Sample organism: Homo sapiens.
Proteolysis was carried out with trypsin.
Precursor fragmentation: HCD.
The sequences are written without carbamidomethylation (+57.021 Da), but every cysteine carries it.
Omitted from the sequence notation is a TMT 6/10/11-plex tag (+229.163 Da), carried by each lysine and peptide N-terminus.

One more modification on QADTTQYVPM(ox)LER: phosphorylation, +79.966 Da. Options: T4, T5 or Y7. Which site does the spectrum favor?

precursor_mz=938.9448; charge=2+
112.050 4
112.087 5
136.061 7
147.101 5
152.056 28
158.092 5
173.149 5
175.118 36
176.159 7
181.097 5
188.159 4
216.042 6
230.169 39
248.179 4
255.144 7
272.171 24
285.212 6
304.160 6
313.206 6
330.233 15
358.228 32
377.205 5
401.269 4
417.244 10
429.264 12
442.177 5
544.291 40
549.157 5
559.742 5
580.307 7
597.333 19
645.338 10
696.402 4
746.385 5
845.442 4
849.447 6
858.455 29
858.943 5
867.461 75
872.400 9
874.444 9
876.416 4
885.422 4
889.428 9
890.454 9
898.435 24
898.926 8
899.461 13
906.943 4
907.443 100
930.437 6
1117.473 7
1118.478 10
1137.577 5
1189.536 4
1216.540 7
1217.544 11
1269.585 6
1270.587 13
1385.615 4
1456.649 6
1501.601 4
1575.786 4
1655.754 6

b5 at 746.385 and b6 at 874.444 can be explained by Y7 but not by T5. Fits Y7, not T4: b4 at 645.338, b5 at 746.385 and b6 at 874.444. Y7 is the modified position, so the peptide reads QADTTQY(ph)VPM(ox)LER.

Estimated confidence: 0.90
Ions assigned:
b3 544.291
tag ion 230.169
y1 175.118
b1 358.228
y5-CH4SO 597.333
a1 330.233
b2 429.264
y3 417.244
b7 iso1 1118.478
b4 645.338
b6 874.444
b7 1117.473
b8 1216.540
y2 304.160
y10-CH4SO 1269.585
immonium Y(ph) 216.042
b5 746.385
immonium R-NH3 112.087
y1-NH3 158.092
a2 401.269
y6-CH4SO 696.402
p-CH4SO²⁺ 906.943